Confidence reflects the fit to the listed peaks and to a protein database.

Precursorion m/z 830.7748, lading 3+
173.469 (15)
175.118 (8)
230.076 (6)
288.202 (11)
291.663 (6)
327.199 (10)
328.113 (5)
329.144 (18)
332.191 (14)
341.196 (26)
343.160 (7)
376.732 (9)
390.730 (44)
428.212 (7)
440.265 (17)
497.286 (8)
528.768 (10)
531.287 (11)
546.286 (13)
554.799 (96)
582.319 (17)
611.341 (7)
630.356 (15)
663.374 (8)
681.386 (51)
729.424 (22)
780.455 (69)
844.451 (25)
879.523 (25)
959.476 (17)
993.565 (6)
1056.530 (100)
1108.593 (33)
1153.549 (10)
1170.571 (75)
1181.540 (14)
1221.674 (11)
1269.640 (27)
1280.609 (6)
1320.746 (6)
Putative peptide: (tmt)-HGASVVVNDLVNPDDVVNEIR (very strong)
Molecular formula: C104[13C]4H177N30[15N]O36
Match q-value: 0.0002
Source protein: Peroxisomal hydratase-dehydrogenase-epimerase (CTHT_0039010, G0S3V4)
Species: Chaetomium thermophilum
Precursor neutral mass: 2489.303 Da
Fragment assignments:
y1 +R: 175.118
y2 +I: 288.202
y4 +NE: 531.287
y5 +V: 630.356
y6 +V: 729.424
y7 +D: 844.451
y8 +D: 959.476
y9 +P: 1056.530
y9++: 528.768
y10 +N: 1170.571
y11 +V: 1269.640
b4: 582.319
b4++: 291.663
b5 +V: 681.386
b5++: 341.196
b6 +V: 780.455
b6++: 390.730
b7 +V: 879.523
b7++: 440.265
b8 +N: 993.565
b8++: 497.286
b9 +D: 1108.593
b9++: 554.799
b10 +L: 1221.674
b10++: 611.341
b11 +V: 1320.746
y10-NH3: 1153.549
b5-H2O: 663.374
b5-H2O++: 332.191
b9-NH3++: 546.286
ND internal: 230.076
LVN internal: 327.199
PDD internal: 328.113
VND internal: 329.144
NDL internal: 343.160
VVND internal: 428.212

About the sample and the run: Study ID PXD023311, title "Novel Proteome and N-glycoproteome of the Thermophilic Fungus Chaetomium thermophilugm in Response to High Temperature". Origin (species): Thermochaetoides thermophila. Recorded for this sample: strain: CGMCC 3.17990; material: mycelium; medium: CCM medium; time: 3 days growth; temperature: 30, 50 and 55 °C mixed in one TMT set; fraction: 10. The protease here was trypsin. Fragmentation was carried out by HCD, with Q Exactive Plus as the instrument.